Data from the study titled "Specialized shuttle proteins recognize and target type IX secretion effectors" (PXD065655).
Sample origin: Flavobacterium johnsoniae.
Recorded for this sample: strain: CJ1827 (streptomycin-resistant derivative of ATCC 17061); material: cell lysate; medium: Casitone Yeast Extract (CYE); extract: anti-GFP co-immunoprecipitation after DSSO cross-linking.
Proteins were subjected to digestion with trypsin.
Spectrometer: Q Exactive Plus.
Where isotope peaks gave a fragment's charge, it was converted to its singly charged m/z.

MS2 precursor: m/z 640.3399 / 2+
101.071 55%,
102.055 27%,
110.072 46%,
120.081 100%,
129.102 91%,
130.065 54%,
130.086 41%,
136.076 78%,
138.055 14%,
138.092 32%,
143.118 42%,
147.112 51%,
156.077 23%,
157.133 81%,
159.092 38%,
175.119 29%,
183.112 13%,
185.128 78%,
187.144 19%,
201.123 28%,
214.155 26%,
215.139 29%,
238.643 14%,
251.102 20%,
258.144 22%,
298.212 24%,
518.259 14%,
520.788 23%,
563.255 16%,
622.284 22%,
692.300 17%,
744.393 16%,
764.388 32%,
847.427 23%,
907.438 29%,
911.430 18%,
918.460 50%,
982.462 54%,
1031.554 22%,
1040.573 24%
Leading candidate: AIIAM[+15.9949]FVQQDK 0.99
Elemental formula: C57H94N14O17S
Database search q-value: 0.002
Species: Flavobacterium johnsoniae
Cleavage: one end was not made by the enzyme
Order taken from the database: A1-I2, F6-V7, Q8-D10
Peak annotations: imm(F) (120.081) | y1-H2O (129.102) | a2 (157.133) | b2 (185.128) | imm(Q) (101.071) | y8 (982.462) | y1 (147.112) | y8-CH4SO (918.460) | y1-NH3 (130.086) | y6 (764.388) | b3 (298.212) | y7-CH4SO (847.427) | y9-CH4SO (1031.554) | y7 (911.430) | y4 (518.259)